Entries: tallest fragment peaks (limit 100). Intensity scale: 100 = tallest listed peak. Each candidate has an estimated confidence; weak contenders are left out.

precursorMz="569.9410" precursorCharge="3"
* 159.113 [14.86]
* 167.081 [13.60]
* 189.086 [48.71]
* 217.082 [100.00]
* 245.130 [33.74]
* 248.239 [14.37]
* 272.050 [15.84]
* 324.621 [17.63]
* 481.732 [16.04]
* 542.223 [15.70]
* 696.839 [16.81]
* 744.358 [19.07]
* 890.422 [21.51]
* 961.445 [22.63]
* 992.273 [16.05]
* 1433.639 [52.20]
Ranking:
1. SEVFGNLAFHNESTR | highly likely, 90%
Modifications: none
Precursor error: -0.0 ppm
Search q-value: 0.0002
Protein: Phosphatidylinositol 3,4,5-trisphosphate 3-phosphatase and dual-specificity protein phosphatase daf-18 (daf-18, G5EE01)
Order not shown by the fragments: S1-E2, F4-L7, F9-R15
Peak labels:
189.09: a2
217.08: b2
696.84: y12^2
890.42: y7
961.45: y8

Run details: The sample was prepared from Caenorhabditis elegans. Sample conditions: material: whole worm lysate, RNA bait pulldown; time: gravid adult; medium: NGM plates with E. coli HB101. Digestion was done with trypsin. Acquired on Q Exactive. Where isotope peaks gave a fragment's charge, it was converted to its singly charged m/z.